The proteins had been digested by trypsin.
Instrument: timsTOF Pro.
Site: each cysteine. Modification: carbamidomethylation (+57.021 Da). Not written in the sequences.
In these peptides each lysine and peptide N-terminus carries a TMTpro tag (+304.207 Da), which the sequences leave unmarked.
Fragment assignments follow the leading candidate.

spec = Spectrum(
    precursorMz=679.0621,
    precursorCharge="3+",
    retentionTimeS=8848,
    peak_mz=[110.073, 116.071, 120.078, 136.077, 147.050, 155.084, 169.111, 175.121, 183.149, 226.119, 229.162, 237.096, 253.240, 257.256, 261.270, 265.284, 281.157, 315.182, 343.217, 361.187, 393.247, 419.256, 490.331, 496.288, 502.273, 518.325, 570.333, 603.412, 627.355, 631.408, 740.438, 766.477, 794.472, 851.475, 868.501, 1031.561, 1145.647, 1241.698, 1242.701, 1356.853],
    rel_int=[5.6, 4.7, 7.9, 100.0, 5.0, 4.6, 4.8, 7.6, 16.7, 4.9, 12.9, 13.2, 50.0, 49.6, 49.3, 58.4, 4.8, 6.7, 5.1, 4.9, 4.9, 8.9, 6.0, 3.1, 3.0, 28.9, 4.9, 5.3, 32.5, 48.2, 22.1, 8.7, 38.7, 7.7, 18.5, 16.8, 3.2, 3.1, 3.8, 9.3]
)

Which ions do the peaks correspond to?
136.077 is imm Y, 175.121 is y1, 226.119 is internal-PQ, 419.256 is b1, 490.331 is a2, 496.288 is y4-NH3, 518.325 is b2, 570.333 is y5, 603.412 is a3, 627.355 is y6, 631.408 is b3, 740.438 is y7, 766.477 is a4, 794.472 is b4, 851.475 is y8-NH3, 868.501 is y8, 1031.561 is y9, 1241.698 is y11, 1242.701 is y11 iso1

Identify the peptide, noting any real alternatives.
* NVLYPLYQLGGPQLR	99%

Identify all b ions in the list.
b1, b2, b3 and b4.

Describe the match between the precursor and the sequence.
Taking 679.0602 as the calculated m/z, the error equals +2.8 ppm.

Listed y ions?
y1, y5, y6, y7, y8, y9 and y11.